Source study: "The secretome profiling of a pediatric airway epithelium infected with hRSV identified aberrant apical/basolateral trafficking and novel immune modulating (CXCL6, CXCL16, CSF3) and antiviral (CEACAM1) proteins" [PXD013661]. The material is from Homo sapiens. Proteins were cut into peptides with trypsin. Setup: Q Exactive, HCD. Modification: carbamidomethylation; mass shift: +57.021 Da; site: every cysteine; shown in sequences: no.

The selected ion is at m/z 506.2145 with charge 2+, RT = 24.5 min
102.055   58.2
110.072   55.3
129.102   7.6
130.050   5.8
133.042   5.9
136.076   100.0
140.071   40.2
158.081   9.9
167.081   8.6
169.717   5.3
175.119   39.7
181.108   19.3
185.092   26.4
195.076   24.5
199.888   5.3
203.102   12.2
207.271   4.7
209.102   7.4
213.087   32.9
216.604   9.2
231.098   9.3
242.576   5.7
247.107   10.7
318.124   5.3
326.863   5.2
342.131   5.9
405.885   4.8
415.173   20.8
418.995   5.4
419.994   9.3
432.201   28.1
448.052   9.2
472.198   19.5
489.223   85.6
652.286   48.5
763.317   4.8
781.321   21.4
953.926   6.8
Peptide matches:
1. ETEYGPCR (prob. 99%)
Chemical formula: C41H62N12O16S
Theoretical neutral mass: 1010.4127 Da
Mass error: +1.7 ppm
Matched intensity: 63%
Backbone bonds with an ion: 5 of 7
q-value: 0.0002
Protein match: Insulin-like growth factor-binding protein 3 (IGFBP3, P17936)
Location: 207-214
Fragment matches: {"imm. Y": 136.076, "y4": 489.223, "a1": 102.055, "y5": 652.286, "y1": 175.119, "b2-H2O": 213.087, "y3": 432.201, "y6": 781.321, "y3-NH3": 415.173, "y4-NH3": 472.198, "a2": 203.102, "b2": 231.098, "b3-H2O": 342.131, "imm. C(cam)": 133.042, "y2-NH3": 318.124, "y6-H2O": 763.317}